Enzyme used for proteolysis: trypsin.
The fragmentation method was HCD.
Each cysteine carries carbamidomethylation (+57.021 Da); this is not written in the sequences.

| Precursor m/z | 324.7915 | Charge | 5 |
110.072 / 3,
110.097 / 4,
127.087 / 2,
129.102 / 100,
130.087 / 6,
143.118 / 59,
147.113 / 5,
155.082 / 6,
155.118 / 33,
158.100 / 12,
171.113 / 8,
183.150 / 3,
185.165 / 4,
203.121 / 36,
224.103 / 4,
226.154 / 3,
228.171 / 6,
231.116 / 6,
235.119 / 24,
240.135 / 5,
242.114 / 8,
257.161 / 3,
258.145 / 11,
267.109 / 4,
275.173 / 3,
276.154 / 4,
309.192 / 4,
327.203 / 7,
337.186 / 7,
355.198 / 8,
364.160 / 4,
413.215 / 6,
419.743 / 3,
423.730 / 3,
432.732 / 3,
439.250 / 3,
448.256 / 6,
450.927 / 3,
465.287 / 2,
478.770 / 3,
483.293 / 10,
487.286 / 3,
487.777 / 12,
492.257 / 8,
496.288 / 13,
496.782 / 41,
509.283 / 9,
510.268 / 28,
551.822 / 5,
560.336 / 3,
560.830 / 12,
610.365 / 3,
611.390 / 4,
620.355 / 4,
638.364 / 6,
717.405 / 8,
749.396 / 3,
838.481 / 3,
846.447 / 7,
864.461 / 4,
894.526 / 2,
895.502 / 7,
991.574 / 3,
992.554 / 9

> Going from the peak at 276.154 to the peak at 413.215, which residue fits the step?
Between the peaks lies a gap of 137.061, matching histidine (H), for which the residue mass is 137.059.

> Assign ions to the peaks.
147.113: y1 +K | 276.154: y2 +Q[Deamidated] | 413.215: y3 +H | 510.268: y4 +P | 638.364: y5 +K | 838.481: y7 +SI | 419.743: y7^2 | 895.502: y8 +G | 448.256: y8^2 | 992.554: y9 +P | 496.782: y9^2 | 560.830: y10^2 +K | 610.365: y11^2 +V | 450.927: y12^3 +M | 171.113: b2 +GL | 129.102: y1-H2O | 130.087: y1-NH3 | 258.145: y2-H2O | 492.257: y4-H2O | 439.250: y8-H2O^2 | 487.777: y9-H2O^2 | 551.822: y10-H2O^2 | 143.118: a2 | 224.103: internal PGS-H2O | 242.114: internal PGS | 355.198: internal PGSI | 364.160: internal PHQ[Deamidated] | 483.293: internal PGSIK | 110.072: Imm-H

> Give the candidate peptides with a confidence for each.
GLVMVKPGSIKPHQ[Deamidated]K (almost certain, 99%)

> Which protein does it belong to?
Elongation factor Tu, mitochondrial (TUFM, P49411), residues 340 to 354.

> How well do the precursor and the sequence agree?
Using the theoretical m/z of 324.7919, one obtains an error of -1.1 ppm.

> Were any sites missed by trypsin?
Count: 0.

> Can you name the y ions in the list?
y1, y2, y3, y4, y5, y7, y8, y9, y10, y11 and y12.